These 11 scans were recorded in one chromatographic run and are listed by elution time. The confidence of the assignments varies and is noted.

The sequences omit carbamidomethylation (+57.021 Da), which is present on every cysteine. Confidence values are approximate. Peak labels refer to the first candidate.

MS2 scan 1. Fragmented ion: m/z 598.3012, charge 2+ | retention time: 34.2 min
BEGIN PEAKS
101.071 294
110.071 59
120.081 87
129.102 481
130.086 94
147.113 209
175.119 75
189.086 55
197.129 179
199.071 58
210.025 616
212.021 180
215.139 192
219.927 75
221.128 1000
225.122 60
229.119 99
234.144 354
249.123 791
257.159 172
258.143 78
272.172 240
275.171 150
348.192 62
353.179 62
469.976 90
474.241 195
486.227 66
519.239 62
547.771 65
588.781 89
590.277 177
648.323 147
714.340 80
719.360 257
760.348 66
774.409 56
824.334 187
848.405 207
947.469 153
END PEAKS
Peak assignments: {"y1": 147.113, "y2": 234.144, "y6": 648.323, "y7": 719.360, "y8": 848.405, "y9": 947.469, "y9++": 474.241, "y10++": 547.771, "b2": 249.123, "b3": 348.192, "y1-H2O": 129.102, "y1-NH3": 130.086, "a2": 221.128, "internal-VE": 229.119, "internal-AGK": 257.159, "immonium F": 120.081}
Ranked matches:
* TFVEAGKNN[Deamidated]SK, 90%
* TFVEAGKN[Deamidated]NSK, 10%
The peaks do not settle the modification site.

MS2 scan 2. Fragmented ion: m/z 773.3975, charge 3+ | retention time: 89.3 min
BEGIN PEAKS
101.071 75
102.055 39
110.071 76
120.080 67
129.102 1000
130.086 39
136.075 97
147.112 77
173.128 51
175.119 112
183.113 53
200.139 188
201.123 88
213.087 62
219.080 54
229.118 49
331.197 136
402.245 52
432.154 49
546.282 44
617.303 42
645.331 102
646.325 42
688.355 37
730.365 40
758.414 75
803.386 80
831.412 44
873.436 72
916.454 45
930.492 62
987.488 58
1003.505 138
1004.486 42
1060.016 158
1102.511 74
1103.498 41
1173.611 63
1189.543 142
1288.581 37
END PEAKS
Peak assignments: {"y1": 175.119, "y4": 402.245, "y6": 645.331, "y7": 758.414, "y8": 873.436, "y9": 987.488, "y10": 1102.511, "y11": 1189.543, "y19++": 1060.016, "b2": 200.139, "b2-NH3": 183.113, "immonium E": 102.055, "immonium F": 120.080}
Ranked matches:
* AKPDFKELTVSN[Deamidated]NDINEAGVR, 80%
* AKPDFKELTVSNN[Deamidated]DINEAGVR, 10%
The peaks do not settle the modification site.

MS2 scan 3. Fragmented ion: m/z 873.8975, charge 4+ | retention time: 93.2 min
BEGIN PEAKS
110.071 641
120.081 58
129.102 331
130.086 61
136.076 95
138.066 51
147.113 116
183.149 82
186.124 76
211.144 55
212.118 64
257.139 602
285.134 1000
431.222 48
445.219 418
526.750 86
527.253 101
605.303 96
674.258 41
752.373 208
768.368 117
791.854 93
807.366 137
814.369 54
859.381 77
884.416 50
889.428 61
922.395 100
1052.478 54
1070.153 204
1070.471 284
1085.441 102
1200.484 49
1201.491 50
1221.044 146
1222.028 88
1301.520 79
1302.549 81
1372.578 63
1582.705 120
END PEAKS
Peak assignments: {"y1": 147.113, "y7": 807.366, "y8": 922.395, "y9": 1085.441, "y10": 1200.484, "y11": 1301.520, "y12": 1372.578, "y14": 1582.705, "y14++": 791.854, "y16++": 884.416, "y23++": 1221.044, "y23+++": 814.369, "y30+++": 1070.153, "b2": 285.134, "b7": 752.373, "b8": 889.428, "b8++": 445.219, "b9++": 526.750, "y1-H2O": 129.102, "y1-NH3": 130.086, "a2": 257.139, "internal-PL-CO": 183.149, "internal-GK": 186.124, "internal-PL": 211.144, "internal-PEAGIH": 605.303, "immonium H": 110.071, "immonium F": 120.081, "immonium Y": 136.076, "b9++ iso1": 527.253, "y10 iso1": 1201.491}
Ranked matches:
* HFPEAGIHYPDSTTGDGKPLATDYN[Deamidated]GNCSLEK, 90%

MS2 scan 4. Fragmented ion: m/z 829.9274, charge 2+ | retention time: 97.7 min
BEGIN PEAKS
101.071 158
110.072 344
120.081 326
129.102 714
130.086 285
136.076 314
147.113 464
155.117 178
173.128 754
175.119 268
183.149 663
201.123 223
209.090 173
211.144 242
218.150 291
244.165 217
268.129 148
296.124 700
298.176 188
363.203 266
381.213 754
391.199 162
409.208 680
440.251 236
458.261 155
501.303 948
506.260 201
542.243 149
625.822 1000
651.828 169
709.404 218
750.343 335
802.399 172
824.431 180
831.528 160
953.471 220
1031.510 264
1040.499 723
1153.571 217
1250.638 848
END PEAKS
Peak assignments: {"y1": 147.113, "y2": 218.150, "y5": 501.303, "y7": 709.404, "y8": 824.431, "y9": 953.471, "y10": 1040.499, "y12": 1250.638, "y12++": 625.822, "b2": 209.090, "b3": 296.124, "b4": 409.208, "b5": 506.260, "y1-H2O": 129.102, "y1-NH3": 130.086, "y2-NH3": 201.123, "b4-H2O": 391.199, "a3": 268.129, "a4": 381.213, "internal-LP-CO": 183.149, "internal-LP": 211.144, "internal-PSL": 298.176, "internal-PLSED": 542.243, "immonium Q": 101.071, "immonium H": 110.072}
Ranked matches:
* [Gln->pyro-Glu]-QPSLPLSEDAHPSVAK, 99%

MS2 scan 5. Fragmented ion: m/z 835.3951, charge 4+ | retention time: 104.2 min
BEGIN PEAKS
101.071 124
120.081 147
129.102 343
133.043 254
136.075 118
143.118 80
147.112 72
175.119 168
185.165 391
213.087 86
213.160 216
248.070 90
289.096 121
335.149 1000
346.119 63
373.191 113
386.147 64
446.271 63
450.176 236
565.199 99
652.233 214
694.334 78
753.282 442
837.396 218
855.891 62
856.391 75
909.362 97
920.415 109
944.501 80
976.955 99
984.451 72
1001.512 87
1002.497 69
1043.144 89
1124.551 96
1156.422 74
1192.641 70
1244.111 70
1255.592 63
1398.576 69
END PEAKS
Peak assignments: {"y1": 175.119, "y2": 335.149, "y3": 450.176, "y4": 565.199, "y5": 652.233, "y6": 753.282, "y8": 909.362, "y10": 1156.422, "y12": 1398.576, "y15++": 855.891, "y16++": 920.415, "y17++": 976.955, "y18+++": 694.334, "b2": 213.160, "b3": 373.191, "b9": 1001.512, "b22++": 1244.111, "a2": 185.165, "internal-SC": 248.070, "internal-CQ": 289.096, "internal-CQG": 346.119, "internal-PCQ": 386.147, "immonium Q": 101.071, "immonium C(cam)": 133.043, "y15++ iso1": 856.391}
Ranked matches:
* VLCQGLKDSPCQLEALKLESCGVTSDN[Deamidated]CR, 99%

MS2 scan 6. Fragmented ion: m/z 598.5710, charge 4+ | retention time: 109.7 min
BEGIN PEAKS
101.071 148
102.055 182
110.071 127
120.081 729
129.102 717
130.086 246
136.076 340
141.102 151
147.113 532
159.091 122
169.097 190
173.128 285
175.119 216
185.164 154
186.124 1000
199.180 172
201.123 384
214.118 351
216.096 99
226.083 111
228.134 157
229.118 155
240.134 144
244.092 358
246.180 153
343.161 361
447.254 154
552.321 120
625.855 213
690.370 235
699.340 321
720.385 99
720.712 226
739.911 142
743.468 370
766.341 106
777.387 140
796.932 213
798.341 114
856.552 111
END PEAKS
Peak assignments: {"y1": 147.113, "y2": 246.180, "y10++": 552.321, "y11++": 625.855, "y12++": 690.370, "y13++": 739.911, "y14++": 796.932, "b2": 214.118, "b6": 699.340, "y1-H2O": 129.102, "y1-NH3": 130.086, "a2": 186.124, "internal-LS-CO": 173.128, "internal-LS": 201.123, "internal-VQ": 228.134, "internal-VE": 229.118, "internal-NVE": 343.161, "immonium Q": 101.071, "immonium E": 102.055, "immonium F": 120.081}
Ranked matches:
* NVQKNDVNVEFSEKELSALVK selected as M+1, 90%

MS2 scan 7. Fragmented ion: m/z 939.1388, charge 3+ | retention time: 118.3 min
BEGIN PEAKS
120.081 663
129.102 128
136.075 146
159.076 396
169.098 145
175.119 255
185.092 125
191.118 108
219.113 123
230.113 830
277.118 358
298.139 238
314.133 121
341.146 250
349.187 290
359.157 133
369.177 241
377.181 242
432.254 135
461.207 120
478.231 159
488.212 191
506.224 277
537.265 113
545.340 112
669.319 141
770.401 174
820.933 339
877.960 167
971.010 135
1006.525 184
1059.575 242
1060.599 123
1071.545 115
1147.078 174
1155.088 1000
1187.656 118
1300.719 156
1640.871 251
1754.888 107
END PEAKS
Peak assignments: {"y1": 175.119, "y3": 432.254, "y4": 545.340, "y9": 1059.575, "y11": 1300.719, "y14": 1640.871, "y14++": 820.933, "y15": 1754.888, "y15++": 877.960, "y17++": 971.010, "y18++": 1006.525, "y21++": 1155.088, "b2": 159.076, "b3": 230.113, "b4": 377.181, "b5": 506.224, "b5-H2O": 488.212, "a4": 349.187, "a5": 478.231, "internal-PA": 169.098, "internal-AF-CO": 191.118, "internal-AF": 219.113, "internal-FE": 277.118, "internal-EPA": 298.139, "internal-PQD": 341.146, "internal-AEAS": 359.157, "internal-PAEA": 369.177, "immonium F": 120.081}
Ranked matches:
* TGAFEPAEASVNPQDLQGSLQELKER selected as M+1, 90%

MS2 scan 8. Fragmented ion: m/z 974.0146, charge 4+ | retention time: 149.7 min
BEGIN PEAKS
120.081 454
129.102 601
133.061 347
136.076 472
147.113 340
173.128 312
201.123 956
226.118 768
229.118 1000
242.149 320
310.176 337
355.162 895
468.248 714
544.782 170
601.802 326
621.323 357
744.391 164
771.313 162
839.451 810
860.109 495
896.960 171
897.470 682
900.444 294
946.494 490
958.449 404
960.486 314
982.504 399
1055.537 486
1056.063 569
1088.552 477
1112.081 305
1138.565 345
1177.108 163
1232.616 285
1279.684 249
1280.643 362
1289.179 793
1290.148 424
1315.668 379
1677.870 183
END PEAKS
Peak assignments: {"y1": 147.113, "y2": 310.176, "y11": 1279.684, "y15": 1677.870, "y15++": 839.451, "y16++": 896.960, "y17++": 946.494, "y19++": 1055.537, "y20++": 1112.081, "y23++": 1289.179, "y24+++": 897.470, "b2": 201.123, "b5": 621.323, "b8": 960.486, "b9": 1088.552, "b9++": 544.782, "b10++": 601.802, "b11": 1315.668, "y1-H2O": 129.102, "y23-NH3++": 1280.643, "a2": 173.128, "internal-PQ": 226.118, "internal-EV": 229.118, "internal-LQ": 242.149, "immonium F": 120.081, "immonium Y": 136.076}
Ranked matches:
* VTEKYPELQNLPQELFAVDPTTVSQGLKDEVLYK selected as M+1, 90%

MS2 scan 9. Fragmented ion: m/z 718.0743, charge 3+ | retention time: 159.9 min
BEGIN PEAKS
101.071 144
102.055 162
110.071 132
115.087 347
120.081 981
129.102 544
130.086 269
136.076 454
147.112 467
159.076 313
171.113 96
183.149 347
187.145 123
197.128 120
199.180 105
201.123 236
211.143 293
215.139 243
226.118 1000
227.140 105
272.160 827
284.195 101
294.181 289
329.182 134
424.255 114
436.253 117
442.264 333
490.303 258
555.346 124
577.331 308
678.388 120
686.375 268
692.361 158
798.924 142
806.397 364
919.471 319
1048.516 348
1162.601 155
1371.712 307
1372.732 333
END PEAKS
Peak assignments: {"y1": 147.112, "y2": 294.181, "y3++": 197.128, "y4": 490.303, "y5": 577.331, "y6": 692.361, "y7": 806.397, "y8": 919.471, "y9": 1048.516, "y12++": 686.375, "y14++": 798.924, "b2": 159.076, "b3": 272.160, "b5": 442.264, "b6": 555.346, "y1-H2O": 129.102, "y1-NH3": 130.086, "b5-H2O": 424.255, "internal-LG": 171.113, "internal-LP-CO": 183.149, "internal-LP": 211.143, "internal-PQ": 226.118, "internal-ILG": 284.195, "internal-LPQP": 436.253, "immonium Q": 101.071, "immonium E": 102.055, "immonium F": 120.081}
Ranked matches:
* SAILGLPQPLLELNDSPVFK selected as M+1, 90%

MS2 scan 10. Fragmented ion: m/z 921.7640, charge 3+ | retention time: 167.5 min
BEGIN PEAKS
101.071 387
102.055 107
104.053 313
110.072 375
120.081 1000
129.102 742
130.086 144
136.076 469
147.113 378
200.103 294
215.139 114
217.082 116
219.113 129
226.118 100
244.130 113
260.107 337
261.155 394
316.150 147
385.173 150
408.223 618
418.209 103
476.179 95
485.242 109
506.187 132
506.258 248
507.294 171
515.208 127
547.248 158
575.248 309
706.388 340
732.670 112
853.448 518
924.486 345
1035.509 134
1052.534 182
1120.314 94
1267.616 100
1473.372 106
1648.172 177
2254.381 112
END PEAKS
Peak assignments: {"y1": 147.113, "y2": 261.155, "y3": 408.223, "y4": 507.294, "y6": 706.388, "y7": 853.448, "y8": 924.486, "b2": 217.082, "b3": 316.150, "b4": 476.179, "b5": 575.248, "y1-H2O": 129.102, "y1-NH3": 130.086, "y2-NH3": 244.130, "y9-NH3": 1035.509, "y11-NH3": 1267.616, "internal-AQ": 200.103, "internal-FA": 219.113, "internal-VC": 260.107, "internal-FAAQ": 418.209, "immonium Q": 101.071, "immonium E": 102.055, "immonium M": 104.053, "immonium F": 120.081}
Ranked matches:
* TDVCVFAAQEDLETMQAFAQVFNK selected as M+1, 75%
* TDVCVFAAQ[Deamidated]EDLETMQAFAQVFNK, 15%
Deamidation and a 13C precursor both add about 1 Da.

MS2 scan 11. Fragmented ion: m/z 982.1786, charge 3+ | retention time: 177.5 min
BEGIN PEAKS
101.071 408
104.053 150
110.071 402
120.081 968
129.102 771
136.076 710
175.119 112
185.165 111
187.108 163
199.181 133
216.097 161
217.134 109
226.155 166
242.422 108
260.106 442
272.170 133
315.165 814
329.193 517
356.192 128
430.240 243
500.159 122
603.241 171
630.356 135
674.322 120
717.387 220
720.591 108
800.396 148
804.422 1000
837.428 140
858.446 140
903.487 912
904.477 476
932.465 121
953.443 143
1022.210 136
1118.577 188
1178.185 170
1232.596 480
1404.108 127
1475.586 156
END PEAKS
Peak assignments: {"y1": 175.119, "y2": 272.170, "y3": 329.193, "y4": 430.240, "y6": 630.356, "y7": 717.387, "y8": 804.422, "y9": 903.487, "y12": 1232.596, "b2": 187.108, "b3": 315.165, "internal-MQ": 260.106, "internal-IQN": 356.192, "immonium Q": 101.071, "immonium M": 104.053}
Ranked matches:
* SVQIQNALGSDIIMQLDDVVSSTVTGPR selected as M+1, 85%

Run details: Source organism: Homo sapiens. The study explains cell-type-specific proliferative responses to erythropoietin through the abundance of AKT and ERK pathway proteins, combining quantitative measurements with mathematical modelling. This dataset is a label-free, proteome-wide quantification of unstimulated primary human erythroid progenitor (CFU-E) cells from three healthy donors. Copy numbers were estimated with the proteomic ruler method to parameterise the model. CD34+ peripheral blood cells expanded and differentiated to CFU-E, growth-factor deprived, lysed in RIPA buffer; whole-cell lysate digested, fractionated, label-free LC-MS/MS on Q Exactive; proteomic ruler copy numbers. Cleavage enzyme: trypsin. The peptide ions were fragmented by HCD.